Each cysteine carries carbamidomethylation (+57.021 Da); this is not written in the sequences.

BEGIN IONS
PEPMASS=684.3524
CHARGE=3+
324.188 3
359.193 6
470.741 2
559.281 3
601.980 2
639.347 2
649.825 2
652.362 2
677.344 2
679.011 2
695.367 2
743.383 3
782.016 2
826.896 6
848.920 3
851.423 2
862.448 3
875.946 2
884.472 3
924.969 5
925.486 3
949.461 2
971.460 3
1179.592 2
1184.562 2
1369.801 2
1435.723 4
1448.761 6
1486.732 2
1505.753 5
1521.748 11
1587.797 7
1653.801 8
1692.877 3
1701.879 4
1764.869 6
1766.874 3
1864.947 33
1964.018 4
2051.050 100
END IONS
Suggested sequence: SVVLMSHLGRPDGVPM(+15.99)PDK
Match probability: 0.85
Alternatives: SVVLM(+15.99)SHLGRPDGVPMPDK, probability 0.05
Theoretical neutral mass: 2050.0340 Da
Protein match: Phosphoglycerate kinase 1 (PGK1, P00558)
Neutral mass: 2050.035 Da
Residues the ladder does not order: V3-L4, S6-L8, G9-R10, P11-V14, P15-M16, P17-K19
Ions assigned for the first candidate: 2051.05 (precursor); 1864.95 (y(17)); 1521.75 (y(14)); 359.19 (y(3)); 826.90 (y(15)^2); 1448.76 (b(14)); 1964.02 (y(18)); 1701.88 (y(16)-CH4SO); 1692.88 (b(16)); 971.46 (y(9)); 1184.56 (y(11))

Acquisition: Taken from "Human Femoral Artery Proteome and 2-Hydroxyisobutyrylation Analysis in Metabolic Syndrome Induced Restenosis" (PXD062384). Biological source: Homo sapiens. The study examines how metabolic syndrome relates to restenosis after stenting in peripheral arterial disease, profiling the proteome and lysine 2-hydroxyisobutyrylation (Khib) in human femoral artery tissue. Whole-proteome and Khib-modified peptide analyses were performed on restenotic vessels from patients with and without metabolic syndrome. The proteins had been digested by trypsin. The mass spectrometer was timsTOF Pro. Fragments with a clear isotope pattern were recalculated as singly charged ions.